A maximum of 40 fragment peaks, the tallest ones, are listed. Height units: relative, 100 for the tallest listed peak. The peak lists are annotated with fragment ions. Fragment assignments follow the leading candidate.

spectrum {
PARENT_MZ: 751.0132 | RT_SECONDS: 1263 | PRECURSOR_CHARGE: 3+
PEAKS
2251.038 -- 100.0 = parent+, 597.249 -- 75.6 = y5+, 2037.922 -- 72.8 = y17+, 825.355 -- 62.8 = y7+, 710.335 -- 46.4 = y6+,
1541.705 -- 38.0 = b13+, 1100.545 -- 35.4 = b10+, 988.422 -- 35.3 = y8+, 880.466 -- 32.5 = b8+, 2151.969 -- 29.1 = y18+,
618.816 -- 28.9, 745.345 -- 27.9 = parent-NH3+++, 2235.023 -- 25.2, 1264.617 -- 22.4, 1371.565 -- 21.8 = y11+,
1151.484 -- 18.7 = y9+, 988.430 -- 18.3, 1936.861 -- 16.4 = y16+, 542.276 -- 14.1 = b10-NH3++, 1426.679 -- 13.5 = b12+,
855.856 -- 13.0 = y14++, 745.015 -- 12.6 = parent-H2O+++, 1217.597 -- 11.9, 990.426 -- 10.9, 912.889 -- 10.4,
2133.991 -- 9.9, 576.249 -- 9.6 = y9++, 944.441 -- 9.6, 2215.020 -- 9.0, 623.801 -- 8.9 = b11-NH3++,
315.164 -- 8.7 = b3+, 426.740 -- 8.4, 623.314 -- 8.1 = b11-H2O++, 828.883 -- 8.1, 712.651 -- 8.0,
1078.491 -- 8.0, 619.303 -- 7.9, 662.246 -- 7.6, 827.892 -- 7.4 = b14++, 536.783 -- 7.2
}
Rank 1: VNTLLHMAYGYYDLGDYDK
Estimated probability: 99%
Intensity explained: 77% | Bonds covered: 10 of 18 | Protein match: Type II and III secretion system protein (Amuc_1098, B2UR39) | Neutral mass: 2250.018 Da | Residues whose order the peaks leave open: H6-A8, Y9-G10, G15-K19

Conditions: Sample: Akkermansia muciniphila ATCC BAA-835. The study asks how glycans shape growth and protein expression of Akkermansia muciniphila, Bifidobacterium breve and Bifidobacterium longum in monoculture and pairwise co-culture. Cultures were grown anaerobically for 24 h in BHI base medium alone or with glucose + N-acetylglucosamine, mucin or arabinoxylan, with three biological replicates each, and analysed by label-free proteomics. Conditions of this sample: strain: ATCC BAA-835; treatment: monoculture; medium: BHI base medium; material: cell pellet; time: 24 h. The digestion used trypsin. For these measurements the instrument was timsTOF Pro.